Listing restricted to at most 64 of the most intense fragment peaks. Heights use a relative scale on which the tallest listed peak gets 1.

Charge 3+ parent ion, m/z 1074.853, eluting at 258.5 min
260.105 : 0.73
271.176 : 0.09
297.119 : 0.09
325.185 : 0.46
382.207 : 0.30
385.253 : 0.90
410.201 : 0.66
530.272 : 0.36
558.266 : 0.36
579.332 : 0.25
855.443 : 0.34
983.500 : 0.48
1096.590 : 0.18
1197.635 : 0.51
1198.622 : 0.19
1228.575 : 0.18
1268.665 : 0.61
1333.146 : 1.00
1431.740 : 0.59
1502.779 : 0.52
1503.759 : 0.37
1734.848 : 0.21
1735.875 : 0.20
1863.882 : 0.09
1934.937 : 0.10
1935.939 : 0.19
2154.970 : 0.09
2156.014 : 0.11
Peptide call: MQAGGLPINWGYAETMAYATLQFEGHPIR
P(correct): 0.99
Mods: none | Elemental formula: C146H216N38O41S2 | Calculated mass: 3221.5427 Da | Matched intensity: 79% | Cleavages seen: 14 of 28 | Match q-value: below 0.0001 | Measured neutral mass: 3221.537 Da | Stretches of unproven order: M1-Q2, A3-L6, P7-Y12, T15-M16, F23-E24, G25-H26, P27-R29
Fragment matches:
ion	m/z
b2	260.105
y2-NH3	271.176
PIN internal	325.185
y3	385.253
a6	530.272
b6	558.266
y5	579.332
y7	855.443
y8	983.500
y9	1096.590
y10	1197.635
y11	1268.665
y23^2	1333.146
y12	1431.740
y13	1502.779
y15	1734.848
y16	1863.882
y17	1934.937
y17 M+1	1935.939

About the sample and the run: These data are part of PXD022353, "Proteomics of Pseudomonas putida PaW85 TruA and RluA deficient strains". Species sampled: Pseudomonas putida KT2440. The sample: strain: PaW85 (KT2440 isogenic); material: whole cells; genotype: wild type; medium: M9 glucose + casamino acids; time: mid-log phase. Enzymatic digestion was performed using trypsin. MS instrument: LTQ Orbitrap XL.